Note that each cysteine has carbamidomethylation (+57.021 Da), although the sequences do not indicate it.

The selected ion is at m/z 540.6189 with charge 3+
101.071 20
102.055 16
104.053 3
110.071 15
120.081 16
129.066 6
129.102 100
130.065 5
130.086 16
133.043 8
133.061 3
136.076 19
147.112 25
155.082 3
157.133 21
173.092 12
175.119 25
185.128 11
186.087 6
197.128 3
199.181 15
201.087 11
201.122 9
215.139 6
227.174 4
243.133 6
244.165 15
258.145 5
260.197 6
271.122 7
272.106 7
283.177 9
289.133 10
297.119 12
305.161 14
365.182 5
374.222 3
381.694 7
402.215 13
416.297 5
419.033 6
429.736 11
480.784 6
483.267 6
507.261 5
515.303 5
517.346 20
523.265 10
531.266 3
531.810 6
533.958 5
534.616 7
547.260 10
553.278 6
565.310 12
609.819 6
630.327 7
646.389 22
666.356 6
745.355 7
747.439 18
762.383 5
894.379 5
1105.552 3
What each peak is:
y1-H2O 129.102
y1 147.112
y5 646.389
y4 517.346
immonium Q 101.071
y6 747.439
immonium E 102.055
y1-NH3 130.086
b3 402.215
y7-NH3(2+) 429.736
b2 289.133
a1 133.043
b6 745.355
b5 630.327
b2-H2O 271.122
b2-NH3 272.106
precursor-H2O(3+) 534.616
y11(2+) 666.356
y9(2+) 553.278
y10(2+) 609.819
b4 515.303
y3 416.297
y9 1105.552
y6(2+) 374.222
Rank 1: CKIIDDQTETIRK, probability 0.99
PTMs: only the fixed ones | Monoisotopic mass: 1618.8349 Da | Mass error: +0.0 ppm | Backbone bonds with an ion: 10 of 12 | Organism: Homo sapiens

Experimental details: organism=Homo sapiens. Sample details: material: ejaculated spermatozoa. Digestion of the proteins employed trypsin. Fragmentation method: HCD.